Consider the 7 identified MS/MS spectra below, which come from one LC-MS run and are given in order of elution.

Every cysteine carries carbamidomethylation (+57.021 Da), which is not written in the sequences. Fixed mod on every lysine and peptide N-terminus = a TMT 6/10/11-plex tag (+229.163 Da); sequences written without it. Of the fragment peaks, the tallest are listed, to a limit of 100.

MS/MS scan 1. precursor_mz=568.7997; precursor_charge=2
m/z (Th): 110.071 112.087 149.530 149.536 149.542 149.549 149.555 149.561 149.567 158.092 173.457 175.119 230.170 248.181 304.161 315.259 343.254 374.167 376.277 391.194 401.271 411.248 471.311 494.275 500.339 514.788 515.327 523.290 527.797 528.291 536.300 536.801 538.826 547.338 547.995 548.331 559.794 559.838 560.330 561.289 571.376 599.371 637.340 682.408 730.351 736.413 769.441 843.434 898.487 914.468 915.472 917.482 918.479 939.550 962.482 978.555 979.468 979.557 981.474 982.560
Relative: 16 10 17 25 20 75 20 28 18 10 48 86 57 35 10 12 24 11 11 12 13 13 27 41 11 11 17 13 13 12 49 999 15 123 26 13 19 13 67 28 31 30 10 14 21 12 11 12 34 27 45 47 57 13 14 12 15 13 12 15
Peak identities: 112.087 immonium R-17, 158.092 y1-17, 175.119 y1, 230.170 intact tag, 304.161 y2, 315.259 a1, 343.254 b1, 374.167 y3-17, 391.194 y3, 471.311 b2, 536.801 precursor-64^2, 559.794 precursor-18^2, 571.376 a3, 599.371 b3, 682.408 b4-64, 730.351 y6-64, 769.441 b5-64, 898.487 b6-64, 962.482 b6
Possible sequences:
1) LQQM(+15.99)SER - fairly high, 90%
Calculated monoisotopic mass: 1135.5858 Da
Precursor error: -0.9 ppm

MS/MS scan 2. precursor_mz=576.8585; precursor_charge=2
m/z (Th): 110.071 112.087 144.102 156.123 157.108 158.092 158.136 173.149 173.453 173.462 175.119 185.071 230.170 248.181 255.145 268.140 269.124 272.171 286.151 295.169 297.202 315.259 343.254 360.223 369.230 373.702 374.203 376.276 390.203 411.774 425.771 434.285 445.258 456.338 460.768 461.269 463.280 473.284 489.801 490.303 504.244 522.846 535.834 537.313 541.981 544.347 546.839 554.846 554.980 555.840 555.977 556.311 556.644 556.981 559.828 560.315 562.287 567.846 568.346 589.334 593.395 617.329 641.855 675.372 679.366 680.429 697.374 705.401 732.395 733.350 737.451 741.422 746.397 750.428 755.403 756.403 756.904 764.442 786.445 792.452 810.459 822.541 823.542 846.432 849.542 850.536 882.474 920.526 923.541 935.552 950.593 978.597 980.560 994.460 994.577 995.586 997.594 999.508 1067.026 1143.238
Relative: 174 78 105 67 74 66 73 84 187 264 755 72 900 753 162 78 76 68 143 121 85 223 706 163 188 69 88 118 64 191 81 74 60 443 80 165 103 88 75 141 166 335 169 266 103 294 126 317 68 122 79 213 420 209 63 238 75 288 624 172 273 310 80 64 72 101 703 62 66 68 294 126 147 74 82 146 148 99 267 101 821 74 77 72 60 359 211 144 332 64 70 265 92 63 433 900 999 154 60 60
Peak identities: 110.071 immonium H, 112.087 immonium R-17, 157.108 y1-18, 158.092 y1-17, 175.119 y1, 230.170 intact tag, 286.151 y2-17, 315.259 a1, 343.254 b1, 360.223 b5-18^2, 369.230 b5^2, 425.771 b6^2, 456.338 b2, 473.284 y4, 489.801 b7^2, 560.315 y5, 567.846 precursor-18^2, 568.346 precursor-17^2, 593.395 b3, 679.366 y6-18, 680.429 b4, 697.374 y6, 737.451 b5, 792.452 y7-18, 810.459 y7, 822.541 a6, 823.542 a6 M+1, 850.536 b6, 950.593 a7, 978.597 b7
Possible sequences:
1) LIHSGIQR - high, 99%
Calculated monoisotopic mass: 1151.6978 Da
Precursor error: +4.0 ppm
Further peaks fit a co-eluting peptide: CNIPPAPR (2+, m/z 577.32): 272.171 y2, 504.244 b2, 537.313 y5, 617.329 b3, 764.442 y7, 882.474 b6

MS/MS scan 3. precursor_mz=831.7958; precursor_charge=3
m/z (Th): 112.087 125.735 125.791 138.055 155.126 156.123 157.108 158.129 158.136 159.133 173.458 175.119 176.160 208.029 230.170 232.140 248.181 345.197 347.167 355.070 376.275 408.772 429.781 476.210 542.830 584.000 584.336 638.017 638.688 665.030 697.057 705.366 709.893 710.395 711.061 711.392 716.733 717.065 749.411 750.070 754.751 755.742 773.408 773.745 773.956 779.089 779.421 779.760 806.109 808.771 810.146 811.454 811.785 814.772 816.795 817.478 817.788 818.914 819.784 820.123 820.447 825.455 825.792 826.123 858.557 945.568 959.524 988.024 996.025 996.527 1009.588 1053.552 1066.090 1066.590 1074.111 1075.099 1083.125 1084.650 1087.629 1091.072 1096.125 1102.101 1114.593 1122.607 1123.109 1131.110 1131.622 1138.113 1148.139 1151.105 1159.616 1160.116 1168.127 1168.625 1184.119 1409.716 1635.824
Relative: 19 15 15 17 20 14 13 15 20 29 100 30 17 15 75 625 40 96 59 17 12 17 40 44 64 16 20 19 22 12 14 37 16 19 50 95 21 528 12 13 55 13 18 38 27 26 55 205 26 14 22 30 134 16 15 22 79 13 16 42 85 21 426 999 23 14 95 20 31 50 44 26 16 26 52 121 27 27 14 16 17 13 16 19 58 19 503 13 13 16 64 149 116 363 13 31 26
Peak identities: 112.087 immonium R-17, 157.108 y1-18, 175.119 y1, 230.170 intact tag, 232.140 y2, 345.197 b1, 347.167 y3, 429.781 b3^2, 476.210 y4, 542.830 b5^2, 705.366 y10^2, 709.893 b8^2, 710.395 b8^2 M+1, 717.065 y14^3, 825.792 precursor-18^3, 826.123 precursor-17^3, 858.557 b3, 1009.588 b11^2, 1066.090 y14-18^2, 1066.590 y14-18^2 M+1, 1074.111 b12^2, 1075.099 y14^2, 1084.650 b5, 1122.607 b13-18^2, 1123.109 b13-17^2, 1131.622 b13^2, 1409.716 y10, 1635.824 y12
Possible sequences:
1) DKRPEGYNLKEEDGR - high, 99%
Calculated monoisotopic mass: 2492.3592 Da
Precursor error: +2.6 ppm

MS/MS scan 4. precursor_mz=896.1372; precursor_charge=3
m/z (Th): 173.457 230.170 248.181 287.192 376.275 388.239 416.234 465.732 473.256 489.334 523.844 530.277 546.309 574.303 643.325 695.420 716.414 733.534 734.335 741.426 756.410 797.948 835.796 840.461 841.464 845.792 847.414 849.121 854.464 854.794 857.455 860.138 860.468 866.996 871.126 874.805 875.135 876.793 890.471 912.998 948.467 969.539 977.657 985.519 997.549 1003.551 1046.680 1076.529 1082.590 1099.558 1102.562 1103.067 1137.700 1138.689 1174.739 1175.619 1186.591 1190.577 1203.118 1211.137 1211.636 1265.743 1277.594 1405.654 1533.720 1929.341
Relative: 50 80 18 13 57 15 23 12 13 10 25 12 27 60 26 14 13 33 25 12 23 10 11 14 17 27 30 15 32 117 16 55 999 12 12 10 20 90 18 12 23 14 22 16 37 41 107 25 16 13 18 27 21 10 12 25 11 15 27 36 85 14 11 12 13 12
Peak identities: 230.170 intact tag, 287.192 b1, 376.275 y1, 388.239 a2, 416.234 b2, 473.256 b3, 546.309 a4, 574.303 b4, 733.534 y2, 734.335 b5, 847.414 b6, 874.805 precursor-64^3, 875.135 precursor-64^3 M+1, 948.467 b7, 1076.529 b8, 1190.577 b9, 1277.594 b10, 1405.654 b11, 1533.720 b12
Possible sequences:
1) GEGTCITQNSQQCM(+15.99)LKK - fairly high, 90%
Calculated monoisotopic mass: 2685.3857 Da
Precursor error: +1.5 ppm

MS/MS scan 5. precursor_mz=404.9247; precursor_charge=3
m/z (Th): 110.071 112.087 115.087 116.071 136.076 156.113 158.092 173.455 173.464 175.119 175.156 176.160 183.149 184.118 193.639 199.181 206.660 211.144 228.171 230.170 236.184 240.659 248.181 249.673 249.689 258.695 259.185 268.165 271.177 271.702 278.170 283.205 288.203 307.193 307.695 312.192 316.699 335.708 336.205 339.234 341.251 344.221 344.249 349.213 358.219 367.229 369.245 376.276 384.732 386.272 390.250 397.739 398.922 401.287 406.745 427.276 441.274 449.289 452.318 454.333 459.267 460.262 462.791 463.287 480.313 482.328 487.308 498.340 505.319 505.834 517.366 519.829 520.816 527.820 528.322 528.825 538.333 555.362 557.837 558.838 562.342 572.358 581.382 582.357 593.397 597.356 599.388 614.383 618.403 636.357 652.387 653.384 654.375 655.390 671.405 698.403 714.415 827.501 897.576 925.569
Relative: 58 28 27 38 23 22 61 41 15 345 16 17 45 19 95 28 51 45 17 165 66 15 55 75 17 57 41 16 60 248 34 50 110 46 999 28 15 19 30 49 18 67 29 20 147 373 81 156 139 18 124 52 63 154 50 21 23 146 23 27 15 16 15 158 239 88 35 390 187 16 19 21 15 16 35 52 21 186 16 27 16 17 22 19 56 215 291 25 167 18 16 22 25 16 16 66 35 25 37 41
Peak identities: 112.087 immonium R-17, 158.092 y1-17, 175.119 y1, 183.149 internal-PL-28, 193.639 b1^2, 211.144 internal-PL, 230.170 intact tag, 249.673 y4^2, 271.177 y2-17, 288.203 y2, 307.695 b3^2, 312.192 internal-TPL, 349.213 b4-18^2, 358.219 b4^2, 386.272 b1, 397.739 b5-18^2, 398.922 precursor-18^3, 401.287 y3, 406.745 b5^2, 463.287 b6^2, 482.328 b2-17, 498.340 y4, 519.829 b7^2, 581.382 y5-18, 582.357 y5-17, 597.356 b3-17, 599.388 y5, 614.383 b3, 698.403 b4-17, 714.415 y6, 827.501 y7, 897.576 a6, 925.569 b6
Possible sequences:
1) RLDTPLLR - high, 99%
Calculated monoisotopic mass: 1211.7553 Da
Precursor error: -2.5 ppm

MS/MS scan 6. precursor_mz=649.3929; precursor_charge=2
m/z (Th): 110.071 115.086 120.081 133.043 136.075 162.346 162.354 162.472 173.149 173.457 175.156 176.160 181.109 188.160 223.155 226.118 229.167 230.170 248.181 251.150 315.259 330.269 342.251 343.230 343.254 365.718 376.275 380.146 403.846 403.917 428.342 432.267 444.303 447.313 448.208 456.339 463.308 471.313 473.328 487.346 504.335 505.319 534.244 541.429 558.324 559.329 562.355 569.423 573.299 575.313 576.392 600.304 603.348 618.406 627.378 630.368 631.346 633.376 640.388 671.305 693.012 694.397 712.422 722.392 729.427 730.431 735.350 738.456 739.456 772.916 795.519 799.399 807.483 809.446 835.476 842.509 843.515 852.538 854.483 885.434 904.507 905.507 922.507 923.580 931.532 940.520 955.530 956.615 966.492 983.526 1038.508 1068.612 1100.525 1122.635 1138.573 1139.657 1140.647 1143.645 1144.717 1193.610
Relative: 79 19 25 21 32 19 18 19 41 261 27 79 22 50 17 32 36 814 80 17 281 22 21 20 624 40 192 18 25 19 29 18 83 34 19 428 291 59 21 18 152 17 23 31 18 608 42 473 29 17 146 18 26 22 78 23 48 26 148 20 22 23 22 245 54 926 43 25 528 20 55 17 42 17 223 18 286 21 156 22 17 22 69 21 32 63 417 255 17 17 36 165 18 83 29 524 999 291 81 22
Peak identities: 136.075 immonium Y, 230.170 intact tag, 315.259 a1, 343.254 b1, 376.275 y1, 380.146 internal-TDY, 444.303 b2, 463.308 y2, 559.329 b3, 576.392 y3, 640.388 precursor-18^2, 694.397 a4, 722.392 b4, 739.456 y4, 807.483 a5, 835.476 b5, 854.483 y5, 922.507 b6, 955.530 y6
Possible sequences:
1) LTDYISK - high, 99%
Calculated monoisotopic mass: 1296.7695 Da
Precursor error: +1.3 ppm
Further peaks fit a co-eluting peptide: IILPEGAK (2+, m/z 649.93): 447.313 y2, 456.339 b2, 504.335 y3, 569.423 b3, 633.376 y4, 730.431 y5, 795.519 b5, 843.515 y6, 852.538 b6, 923.580 b7

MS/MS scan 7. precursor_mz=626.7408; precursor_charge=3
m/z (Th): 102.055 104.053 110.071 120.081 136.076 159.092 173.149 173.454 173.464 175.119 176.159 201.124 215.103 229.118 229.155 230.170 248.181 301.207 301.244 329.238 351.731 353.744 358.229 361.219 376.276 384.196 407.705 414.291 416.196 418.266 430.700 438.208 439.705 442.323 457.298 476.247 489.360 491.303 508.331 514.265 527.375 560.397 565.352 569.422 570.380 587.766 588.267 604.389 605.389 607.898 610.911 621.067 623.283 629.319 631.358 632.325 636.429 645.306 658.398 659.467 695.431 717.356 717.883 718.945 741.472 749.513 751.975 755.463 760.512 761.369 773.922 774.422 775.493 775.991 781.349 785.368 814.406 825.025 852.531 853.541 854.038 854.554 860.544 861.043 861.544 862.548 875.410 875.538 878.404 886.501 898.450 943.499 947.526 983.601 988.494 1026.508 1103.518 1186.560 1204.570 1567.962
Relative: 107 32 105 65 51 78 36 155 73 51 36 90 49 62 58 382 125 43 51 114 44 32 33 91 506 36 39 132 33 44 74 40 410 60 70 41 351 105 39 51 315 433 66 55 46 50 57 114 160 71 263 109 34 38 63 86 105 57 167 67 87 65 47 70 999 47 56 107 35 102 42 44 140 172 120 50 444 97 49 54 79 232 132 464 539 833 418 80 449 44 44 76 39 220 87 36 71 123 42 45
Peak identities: 120.081 immonium F, 230.170 intact tag, 301.244 a1, 329.238 b1, 376.276 y1, 442.323 b2, 489.360 y2, 508.331 b5^2, 565.352 b6^2, 610.911 y6^2, 621.067 precursor-17^3, 636.429 y3, 658.398 b4, 695.431 b8^2, 718.945 y8^2, 749.513 y4, 751.975 b9^2, 775.493 y9^2, 775.991 y9^2 M+1
Possible sequences:
1) VLTDKNLFLK - high, 99%
Calculated monoisotopic mass: 1877.1959 Da
Precursor error: +2.5 ppm

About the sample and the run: Sample origin: Homo sapiens. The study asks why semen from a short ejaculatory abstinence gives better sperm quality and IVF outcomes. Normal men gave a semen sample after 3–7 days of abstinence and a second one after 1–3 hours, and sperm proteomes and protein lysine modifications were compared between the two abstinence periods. The proteins were cleaved with trypsin. The peptide ions were fragmented by HCD; the mass spectrometer was Orbitrap Fusion.